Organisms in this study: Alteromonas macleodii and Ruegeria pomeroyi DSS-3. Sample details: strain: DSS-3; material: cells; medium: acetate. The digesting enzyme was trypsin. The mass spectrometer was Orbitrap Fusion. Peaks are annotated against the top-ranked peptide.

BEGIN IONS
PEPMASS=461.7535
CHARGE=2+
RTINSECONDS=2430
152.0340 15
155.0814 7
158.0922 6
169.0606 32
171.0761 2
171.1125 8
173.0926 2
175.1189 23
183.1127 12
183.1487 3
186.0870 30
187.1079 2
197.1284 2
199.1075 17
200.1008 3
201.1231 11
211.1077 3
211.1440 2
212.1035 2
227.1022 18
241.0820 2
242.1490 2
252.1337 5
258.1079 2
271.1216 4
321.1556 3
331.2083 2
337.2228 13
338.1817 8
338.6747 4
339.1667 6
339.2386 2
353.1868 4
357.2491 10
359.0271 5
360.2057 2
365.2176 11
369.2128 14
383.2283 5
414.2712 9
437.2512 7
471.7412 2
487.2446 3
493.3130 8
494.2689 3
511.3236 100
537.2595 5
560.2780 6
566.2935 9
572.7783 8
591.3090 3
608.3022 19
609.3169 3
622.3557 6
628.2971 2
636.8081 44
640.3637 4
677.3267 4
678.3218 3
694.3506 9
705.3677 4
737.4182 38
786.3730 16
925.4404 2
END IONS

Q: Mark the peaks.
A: 155.0814 (PG internal), 158.0922 (a2), 169.0606 (b2-NH3), 183.1487 (PL-CO internal), 186.0870 (b2), 199.1075 (PE-CO internal), 211.1440 (PL internal), 227.1022 (PE internal), 252.1337 (PGP internal), 339.2386 (y3-H2O), 357.2491 (y3), 360.2057 (y7-H2O²⁺), 365.2176 (PGPL internal), 369.2128 (y7²⁺), 414.2712 (y4), 511.3236 (y5), 591.3090 (PEPGPL internal), 622.3557 (y6-H2O), 640.3637 (y6), 737.4182 (y7)

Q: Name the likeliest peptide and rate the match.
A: GQPEPGPLK, probability 0.99